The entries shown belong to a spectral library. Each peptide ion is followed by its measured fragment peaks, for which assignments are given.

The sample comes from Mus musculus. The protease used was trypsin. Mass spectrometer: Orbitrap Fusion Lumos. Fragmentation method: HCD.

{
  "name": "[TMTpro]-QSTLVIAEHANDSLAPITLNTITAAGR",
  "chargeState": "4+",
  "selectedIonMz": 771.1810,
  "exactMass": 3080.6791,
  "peaks": {"110.071": [112, "H immonium"], "171.077": 111, "175.119": [121, "y1"], "178.258": 283, "183.149": [193, "int(PI-CO)"], "187.145": [205, "int(TL-CO)"], "198.088": [141, "int(NT-H2O)"], "210.025": 77, "211.144": [89, "int(PI)"], "215.140": [144, "int(TL)"], "216.098": [192, "int(NT)"], "230.171": 75, "294.182": [183, "int(PIT-H2O)"], "299.135": 86, "303.178": [151, "y3"], "312.192": [137, "int(PIT)"], "323.226": 378, "374.215": [237, "y4"], "385.209": 137, "412.219": 97, "413.204": 224, "451.322": 106, "475.263": [1000, "y5"], "511.288": 93, "512.271": 142, "571.795": 120, "588.347": [505, "y6"], "589.314": 115, "607.311": 123, "612.999": 302, "642.367": [117, "b9++"], "663.853": 256, "683.042": 89, "689.396": [398, "y7"], "710.724": 86, "713.385": 134, "777.388": 151, "785.427": [142, "y8-H2O"], "786.413": [156, "y8-NH3"], "792.429": [80, "b12++"], "803.439": [718, "y8"], "826.933": [206, "b13-H2O++"], "835.937": [204, "b13++"], "846.346": 94, "847.351": 128, "848.347": 139, "883.476": [236, "b14-H2O++"], "892.484": [193, "b14++"], "899.498": [81, "y9-NH3"], "910.481": 78, "916.523": [256, "y9"], "918.995": [198, "b15-H2O++"], "919.489": [509, "b15-NH3++"], "927.998": [448, "b15++"], "975.530": 83, "1000.543": [122, "y10-NH3"], "1017.568": [366, "y10"], "1024.557": [78, "b17-NH3++"], "1066.078": 138, "1074.585": [89, "b18-H2O++"], "1130.650": [72, "y11"], "1210.677": [81, "y12-NH3"], "1227.707": [281, "y12"], "1326.709": 84}
}
Est. probability: 99%

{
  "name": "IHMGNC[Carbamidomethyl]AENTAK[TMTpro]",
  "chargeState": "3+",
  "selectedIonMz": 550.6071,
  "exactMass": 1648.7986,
  "peaks": {"102.055": [74, "E immonium"], "110.071": [126, "H immonium"], "116.017": 54, "145.097": [55, "int(TA-CO)"], "166.061": 175, "171.076": 36, "173.092": [35, "int(TA)"], "178.263": 39, "188.103": [31, "int(NT-CO)"], "198.087": [53, "int(NT-H2O)"], "201.087": [36, "int(AE)"], "216.098": [77, "int(NT)"], "223.155": [82, "a2"], "226.082": 52, "230.170": 81, "234.124": 140, "251.150": [376, "b2"], "269.107": [55, "int(HM)"], "277.131": [50, "b5++"], "285.645": 70, "303.112": [38, "int(MGN)"], "305.215": [84, "cleaved tag"], "311.642": 80, "320.139": 34, "323.225": 36, "324.650": 46, "327.130": 32, "334.635": 31, "337.712": 51, "343.149": 53, "347.161": 32, "357.147": [69, "b6++"], "360.222": [31, "y4-H2O++"], "382.191": [167, "b3"], "388.288": 70, "439.213": [31, "b4"], "440.171": [49, "int(HMGN)"], "450.318": 47, "451.320": [1000, "y1"], "463.143": [43, "int(MGNC[Carbamidomethyl])"], "499.184": 33, "521.355": 32, "522.358": [711, "y2"], "548.336": 39, "553.255": [126, "b5"], "570.283": 68, "600.201": 49, "605.395": [34, "y3-H2O"], "622.277": 145, "623.405": [171, "y3"], "671.240": 56, "685.291": [48, "a6"], "693.314": 36, "713.286": [212, "b6"], "719.437": [81, "y4-H2O"], "720.423": [107, "y4-NH3"], "737.448": [111, "y4"], "756.329": [55, "a7"], "784.324": [164, "b7"], "800.281": 58, "848.480": [31, "y5-H2O"], "849.466": [61, "y5-NH3"], "913.368": [148, "b8"], "1027.408": [67, "b9"]}
}
Est. probability: 99%

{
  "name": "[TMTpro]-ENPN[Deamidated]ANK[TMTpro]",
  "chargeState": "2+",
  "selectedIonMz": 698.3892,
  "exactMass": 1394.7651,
  "peaks": {"100.631": 12, "105.188": 11, "109.637": 12, "112.087": 24, "121.760": 14, "125.640": 13, "158.964": 26, "159.597": 17, "167.055": 21, "175.119": 29, "178.053": 43, "178.254": 60, "178.264": 202, "184.073": 28, "210.025": 654, "223.146": 32, "225.043": 29, "230.171": 203, "232.177": 31, "239.095": 49, "245.674": 20, "260.715": 19, "277.947": 20, "299.325": 19, "305.215": [192, "cleaved tag"], "323.225": 348, "348.257": 26, "365.101": 20, "370.239": 42, "376.038": 41, "388.288": 39, "425.213": 15, "425.239": 1000, "430.912": 19, "434.257": [183, "b1"], "451.320": [118, "y1"], "455.186": 23, "457.212": 55, "468.216": 30, "473.207": 93, "478.240": 26, "520.306": [32, "a2"], "548.299": [217, "b2"], "562.727": 27, "565.363": [78, "y2"], "634.257": 573, "636.400": [247, "y3"], "645.356": [33, "b3"], "689.876": [51, "precursor-NH3++"], "692.363": 21, "694.364": 28, "751.428": [91, "y4"], "760.381": [198, "b4"], "831.420": [34, "b5"], "848.481": [190, "y5"], "879.157": 26, "945.453": [28, "b6"], "962.525": [49, "y6"], "1166.610": 52, "1235.642": 119, "1238.643": 60, "1240.657": 159}
}
Est. probability: 99%

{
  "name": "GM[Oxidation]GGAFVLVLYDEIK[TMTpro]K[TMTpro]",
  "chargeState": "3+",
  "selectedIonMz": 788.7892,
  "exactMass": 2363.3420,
  "peaks": {"110.071": 138, "120.081": [833, "F immonium"], "124.039": 514, "141.066": [169, "b2-CH4SO"], "178.257": 664, "178.267": 231, "185.165": 211, "205.064": [375, "b2"], "213.160": 307, "219.149": 134, "230.170": 488, "247.144": 190, "262.085": [222, "b3"], "290.080": 153, "291.110": 157, "298.151": 204, "305.214": [304, "cleaved tag"], "326.146": [681, "b5-CH4SO"], "333.155": [152, "int(GGAF)"], "360.228": [160, "int(FVL)"], "388.289": 205, "390.144": [183, "b5"], "442.314": [253, "y2++"], "444.191": 194, "451.320": [1000, "y1"], "455.204": 149, "473.214": [495, "b6-CH4SO"], "498.857": [141, "y3++"], "538.352": 182, "563.377": [507, "y4++"], "572.281": [311, "b7-CH4SO"], "598.388": 166, "618.271": [155, "b7-H2O"], "620.356": 627, "620.892": [369, "y5++"], "635.405": 156, "685.367": [169, "b8-CH4SO"], "702.423": [756, "y6++"], "722.900": 173, "729.504": 194, "733.441": 664, "758.965": [805, "y7++"], "779.439": 134, "808.498": [631, "y8++"], "808.999": [682, "y8++ iso1"], "865.039": [482, "y9++"], "865.544": [727, "y9++ iso1"], "880.510": 315, "883.624": [312, "y2"], "886.986": 408, "914.575": [211, "y10++"], "915.074": [308, "y10++ iso1"], "994.557": 167, "996.706": [162, "y3"], "1086.654": 160, "1240.778": [201, "y5"], "1249.722": 295, "1361.807": 177, "1362.813": 349, "1403.834": [175, "y6"], "1461.874": 245, "1516.921": [151, "y7"], "1573.957": 145, "1574.961": 322}
}
Est. probability: 99%

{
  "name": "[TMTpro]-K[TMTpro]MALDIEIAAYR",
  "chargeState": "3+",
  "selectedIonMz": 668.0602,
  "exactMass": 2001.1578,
  "peaks": {"110.071": 198, "120.081": 557, "136.076": [270, "Y immonium"], "149.135": 112, "149.141": 136, "149.149": 287, "149.157": 96, "149.163": 111, "159.092": 84, "175.119": [276, "y1"], "178.259": 236, "201.124": 213, "230.171": 302, "232.177": 80, "305.214": [217, "cleaved tag"], "316.151": 165, "321.156": [85, "y2-NH3"], "323.224": 158, "350.200": 146, "359.029": 329, "369.263": [88, "b1++"], "388.288": 112, "420.242": 353, "451.321": 221, "467.275": 254, "470.301": [82, "b3++"], "480.258": [95, "y4"], "533.326": 286, "566.349": 107, "584.357": [323, "b5++"], "593.342": [253, "y5"], "614.345": 141, "640.901": [97, "b6++"], "696.388": 167, "705.421": [458, "b7++"], "722.387": [110, "y6"], "729.371": 368, "750.472": 115, "761.963": [84, "b8++"], "767.428": 92, "768.431": 116, "797.481": [124, "b9++"], "798.395": 203, "808.457": 105, "816.403": 378, "835.468": [484, "y7"], "882.475": 82, "887.009": 93, "921.520": 641, "922.020": 1000, "936.526": 106, "950.499": [112, "y8"], "996.514": 104, "1063.580": [100, "y9"], "1134.617": [161, "y10"], "1135.519": 276, "1265.659": [218, "y11"], "1681.899": 250, "1683.894": 151, "1685.915": 203, "1687.924": 163, "1689.922": 125, "1691.942": 80, "1693.925": 121}
}
Est. probability: 99%

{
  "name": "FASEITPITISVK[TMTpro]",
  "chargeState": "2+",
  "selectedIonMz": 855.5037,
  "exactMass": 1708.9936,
  "peaks": {"120.081": [183, "F immonium"], "159.076": [41, "int(AS)"], "178.261": 344, "183.150": [144, "int(PI-CO)"], "187.144": [48, "int(IT-CO)"], "191.118": [87, "a2"], "197.128": [77, "int(IT-H2O)"], "199.071": [63, "int(SE-H2O)"], "199.108": [41, "int(TP)"], "210.025": 42, "211.145": [117, "int(PI)"], "215.139": [177, "int(IT)"], "217.082": [227, "int(SE)"], "219.113": [256, "b2"], "221.129": 39, "230.171": 124, "249.123": 77, "270.109": [107, "int(ASE-H2O)"], "284.161": 37, "287.176": 39, "288.119": [77, "int(ASE)"], "288.135": [85, "b3-H2O"], "294.181": [183, "int(ITP-H2O)"], "305.215": [83, "cleaved tag"], "306.145": [128, "b3"], "312.192": [209, "int(ITP)"], "320.161": 63, "323.226": 48, "326.171": 62, "330.167": [91, "int(SEI)"], "388.287": 49, "389.182": 51, "395.193": 37, "395.229": 70, "407.192": [68, "a4"], "407.265": 68, "413.203": 69, "413.241": [41, "int(TPIT)"], "417.178": [234, "b4-H2O"], "431.215": [64, "int(SEIT)"], "435.188": [171, "b4"], "451.321": [822, "y1"], "494.298": 61, "500.214": 70, "502.257": 40, "503.251": 40, "512.310": [44, "int(PITIS)"], "518.226": 95, "520.278": [63, "a5"], "530.261": [44, "b5-H2O"], "536.237": 52, "548.272": [39, "b5"], "550.390": [343, "y2"], "613.296": 37, "631.311": [61, "b6-H2O"], "637.422": [1000, "y3"], "649.322": [57, "b6"], "750.506": [384, "y4"], "833.543": [47, "y5-H2O"], "851.554": [464, "y5"], "964.638": [97, "y6"], "1043.682": [64, "y7-H2O"], "1061.690": [893, "y7"], "1162.738": [230, "y8"]}
}
Est. probability: 99%